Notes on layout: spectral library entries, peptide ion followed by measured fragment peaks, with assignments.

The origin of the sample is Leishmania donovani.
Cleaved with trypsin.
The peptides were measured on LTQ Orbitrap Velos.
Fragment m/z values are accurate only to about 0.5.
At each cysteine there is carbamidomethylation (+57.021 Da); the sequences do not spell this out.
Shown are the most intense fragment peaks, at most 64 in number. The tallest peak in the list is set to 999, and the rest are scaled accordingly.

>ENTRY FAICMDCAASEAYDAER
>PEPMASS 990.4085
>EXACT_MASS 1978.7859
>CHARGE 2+
m/z | RelativeIntensity | ion
375.29 | 118 | y3
447.44 | 73 | 
490.40 | 98 | y4
531.15 | 98 | 
558.19 | 81 | 
593.67 | 82 | 
600.24 | 84 | 
604.37 | 106 | 
611.15 | 109 | 
623.33 | 96 | b5
635.36 | 72 | y5-H2O
653.22 | 639 | y5
679.27 | 121 | y12++
724.34 | 761 | y6
738.37 | 125 | b6
751.35 | 87 | 
775.42 | 141 | 
777.33 | 93 | 
785.49 | 122 | 
824.53 | 103 | 
835.40 | 200 | y7-H2O
853.45 | 602 | y7
879.36 | 172 | 
886.39 | 120 | 
898.33 | 79 | b7
899.38 | 142 | 
921.41 | 171 | 
927.37 | 197 | 
938.58 | 87 | 
940.48 | 999 | y8
960.60 | 133 | 
996.34 | 74 | 
997.68 | 80 | 
1011.43 | 813 | y9
1022.58 | 231 | 
1038.07 | 84 | 
1040.50 | 321 | b9
1059.63 | 303 | 
1082.56 | 609 | y10
1084.22 | 74 | 
1085.52 | 72 | 
1109.54 | 95 | b10-H2O
1152.55 | 97 | 
1163.72 | 77 | 
1165.63 | 140 | 
1196.64 | 319 | 
1205.54 | 82 | 
1231.62 | 107 | 
1234.69 | 79 | 
1238.38 | 124 | b11-H2O
1242.44 | 322 | y11
1243.67 | 203 | 
1267.84 | 75 | 
1285.51 | 79 | 
1293.22 | 110 | 
1323.63 | 71 | 
1357.60 | 757 | y12
1378.61 | 87 | 
1436.64 | 139 | 
1488.22 | 133 | 
1489.49 | 783 | 
1648.56 | 304 | y14
1706.03 | 79 | 
1734.74 | 143 | 
ID confidence: secure

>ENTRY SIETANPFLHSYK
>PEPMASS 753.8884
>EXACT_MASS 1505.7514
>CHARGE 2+
m/z | RelativeIntensity | ion
307.18 | 106 | 
310.12 | 117 | y2
312.24 | 48 | b3-H2O
353.07 | 57 | 
384.16 | 54 | 
392.18 | 49 | 
398.34 | 52 | 
418.20 | 51 | 
431.21 | 101 | b4
466.19 | 70 | 
483.25 | 102 | 
495.23 | 52 | 
503.31 | 57 | y8++
516.28 | 92 | y4-H2O
534.35 | 257 | y4
540.03 | 48 | 
564.32 | 57 | 
576.25 | 55 | 
588.25 | 72 | a6
594.51 | 74 | 
598.28 | 60 | b6-H2O
599.09 | 85 | 
613.26 | 59 | 
626.26 | 79 | 
647.26 | 111 | y5
665.39 | 59 | 
692.14 | 63 | 
696.28 | 64 | b7-NH3
719.76 | 56 | 
726.34 | 54 | 
735.74 | 54 | 
761.62 | 48 | 
763.74 | 49 | 
772.34 | 47 | 
794.68 | 71 | 
796.82 | 64 | 
807.32 | 55 | 
863.80 | 74 | 
867.36 | 73 | 
873.46 | 54 | y7-H2O
891.47 | 999 | y7
894.31 | 50 | 
896.30 | 81 | 
915.39 | 54 | 
987.47 | 116 | y8-H2O
995.43 | 58 | 
1005.51 | 327 | y8
1007.36 | 60 | 
1016.58 | 48 | 
1029.58 | 53 | 
1036.50 | 87 | 
1039.58 | 85 | 
1041.30 | 114 | 
1053.90 | 55 | 
1076.54 | 210 | y9
1103.39 | 57 | 
1153.54 | 63 | 
1174.43 | 122 | 
1177.63 | 181 | y10
1208.46 | 47 | 
1242.54 | 48 | 
1306.62 | 106 | y11
1360.94 | 62 | 
1443.99 | 51 | 
ID confidence: secure

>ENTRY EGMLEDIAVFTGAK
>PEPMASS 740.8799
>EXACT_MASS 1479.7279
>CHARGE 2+
m/z | RelativeIntensity | ion
243.07 | 43 | 
275.20 | 57 | y3
300.12 | 104 | b3-H2O
311.22 | 24 | 
318.15 | 84 | b3
340.14 | 21 | 
349.17 | 21 | 
353.17 | 24 | 
358.24 | 71 | y4-H2O
365.20 | 25 | 
376.23 | 120 | y4
385.18 | 145 | 
403.21 | 55 | a4
413.21 | 108 | b4-H2O
426.28 | 26 | 
431.24 | 41 | b4
471.50 | 33 | 
489.25 | 47 | 
505.57 | 24 | 
514.26 | 22 | 
523.33 | 608 | y5
528.34 | 24 | 
537.81 | 28 | 
542.23 | 155 | b5-H2O
546.24 | 24 | 
560.22 | 36 | b5
586.41 | 34 | 
600.38 | 36 | 
602.36 | 60 | 
622.30 | 520 | y6
629.34 | 29 | 
633.36 | 19 | 
639.29 | 62 | 
657.19 | 321 | b6-H2O
669.38 | 40 | 
675.32 | 72 | b6
688.31 | 42 | 
693.34 | 999 | y7
701.36 | 26 | 
710.36 | 21 | 
711.40 | 52 | 
752.40 | 39 | 
760.21 | 45 | 
770.37 | 163 | b7-H2O
788.46 | 174 | b7 or y8-H2O
795.25 | 31 | 
806.50 | 289 | y8
823.41 | 34 | 
841.28 | 193 | b8-H2O
859.40 | 149 | b8
903.53 | 37 | y9-H2O
921.53 | 722 | y9
936.80 | 46 | 
938.17 | 26 | 
940.34 | 95 | b9-H2O
958.50 | 169 | b9
965.41 | 20 | 
997.48 | 26 | 
1032.61 | 39 | y10-H2O
1050.54 | 682 | y10
1105.56 | 23 | b10
1134.93 | 53 | 
1163.65 | 284 | y11
1335.46 | 24 | 
ID confidence: secure

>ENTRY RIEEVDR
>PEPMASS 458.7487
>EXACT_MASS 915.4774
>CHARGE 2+
m/z | RelativeIntensity | ion
157.14 | 162 | y1-H2O
158.05 | 289 | 
175.09 | 765 | y1
187.17 | 84 | 
201.11 | 137 | 
225.20 | 189 | 
245.09 | 80 | 
255.16 | 99 | 
270.25 | 265 | b2
272.20 | 125 | y2-H2O
273.28 | 115 | 
276.17 | 99 | 
283.23 | 114 | 
288.06 | 89 | 
290.16 | 164 | y2
347.10 | 83 | 
356.15 | 89 | 
361.37 | 123 | 
377.12 | 132 | 
382.37 | 149 | 
385.25 | 155 | 
389.22 | 444 | y3
394.31 | 128 | 
396.95 | 98 | 
399.23 | 106 | b3
400.33 | 83 | 
403.38 | 168 | 
412.11 | 190 | 
412.79 | 84 | 
416.32 | 142 | 
418.13 | 72 | 
422.73 | 370 | 
430.07 | 883 | 
433.05 | 77 | 
434.24 | 89 | 
484.43 | 83 | 
488.25 | 277 | 
500.27 | 94 | 
511.26 | 116 | b4-NH3
518.30 | 311 | y4
523.42 | 84 | 
528.32 | 438 | b4
534.37 | 119 | 
545.38 | 165 | 
582.31 | 96 | 
610.29 | 106 | 
612.47 | 75 | 
626.32 | 87 | 
627.38 | 231 | b5
633.40 | 135 | 
647.38 | 331 | y5
660.42 | 170 | 
670.45 | 79 | 
672.44 | 85 | 
689.51 | 145 | 
704.23 | 83 | 
725.42 | 297 | b6-NH3
742.46 | 999 | b6
760.61 | 337 | y6
761.39 | 140 | 
813.53 | 130 | 
816.53 | 124 | 
818.55 | 72 | 
862.65 | 130 | 
ID confidence: secure

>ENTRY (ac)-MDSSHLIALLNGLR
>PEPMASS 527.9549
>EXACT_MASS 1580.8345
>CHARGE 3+
m/z | RelativeIntensity | ion
165.09 | 135 | 
188.12 | 92 | 
194.02 | 86 | 
228.12 | 144 | 
265.20 | 85 | 
271.17 | 104 | y2-NH3 or b2-H2O
281.10 | 70 | 
292.17 | 67 | 
299.28 | 64 | 
309.10 | 122 | 
315.17 | 66 | 
316.16 | 86 | 
320.23 | 132 | 
328.29 | 195 | 
333.15 | 438 | 
339.21 | 130 | 
341.32 | 190 | 
344.18 | 98 | 
345.27 | 386 | y3
360.18 | 128 | 
372.20 | 68 | 
376.05 | 224 | b3
380.18 | 103 | 
396.22 | 80 | 
400.41 | 75 | 
403.34 | 116 | 
415.25 | 81 | 
416.25 | 77 | 
432.00 | 117 | 
441.15 | 95 | 
442.28 | 123 | y4-NH3
456.39 | 250 | 
459.39 | 999 | y4
464.24 | 126 | 
466.02 | 162 | 
467.43 | 684 | 
472.11 | 70 | 
474.10 | 151 | 
477.32 | 161 | 
483.11 | 305 | 
486.07 | 124 | 
491.48 | 181 | 
492.16 | 523 | y9++
499.38 | 107 | 
500.11 | 139 | 
504.42 | 113 | 
509.72 | 127 | 
510.73 | 222 | 
559.40 | 68 | 
561.27 | 105 | 
572.37 | 767 | y5
611.57 | 89 | 
647.81 | 195 | b12++ or y12++
651.14 | 114 | 
696.44 | 167 | 
705.25 | 152 | y13++
713.34 | 209 | b6
733.41 | 249 | 
739.47 | 205 | y7-NH3
756.46 | 164 | y7
827.36 | 97 | 
897.41 | 263 | b8
970.80 | 89 | 
1010.61 | 249 | b9
ID confidence: secure